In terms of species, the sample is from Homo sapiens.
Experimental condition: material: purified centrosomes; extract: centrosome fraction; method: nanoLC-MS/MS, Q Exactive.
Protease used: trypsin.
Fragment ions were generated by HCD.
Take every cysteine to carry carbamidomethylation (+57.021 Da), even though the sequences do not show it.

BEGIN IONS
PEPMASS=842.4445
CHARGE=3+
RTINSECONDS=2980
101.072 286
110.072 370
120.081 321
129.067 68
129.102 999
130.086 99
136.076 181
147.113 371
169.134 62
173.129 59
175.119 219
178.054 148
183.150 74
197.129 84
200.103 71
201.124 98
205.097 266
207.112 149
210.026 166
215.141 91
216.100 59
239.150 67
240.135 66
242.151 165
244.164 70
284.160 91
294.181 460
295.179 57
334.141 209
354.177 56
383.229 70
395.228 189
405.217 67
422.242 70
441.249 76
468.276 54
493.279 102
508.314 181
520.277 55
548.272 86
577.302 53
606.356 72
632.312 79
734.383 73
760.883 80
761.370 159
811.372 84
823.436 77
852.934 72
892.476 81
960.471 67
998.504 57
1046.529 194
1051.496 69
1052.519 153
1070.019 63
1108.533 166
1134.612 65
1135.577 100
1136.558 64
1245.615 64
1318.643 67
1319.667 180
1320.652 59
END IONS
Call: KQLQDLSGQHQQELASQLAQFK
Est. probability: 90%
Modifications: none; Elemental formula: C109H177N33O36; Cleavages seen: 10 of 21; Species: Homo sapiens; Observed mass: 2524.312 Da; Order not fixed by the main ion series: K1-H10, S16-Q17
Matched peaks: 147.113 y1; 294.181 y2; 422.242 y3; 493.279 y4; 606.356 y5; 892.476 y8; 1134.612 y10; 1135.577 b10; 760.883 b13^2; 852.934 b15^2; 960.471 b17^2; 129.102 y1-H2O; 130.086 y1-NH3; 405.217 y3-NH3; 1070.019 y19-NH3^2; 239.150 b2-H2O; 240.135 b2-NH3; 120.081 b2-H2O^2; 1245.615 b11-H2O; 101.072 immonium Q; 110.072 immonium H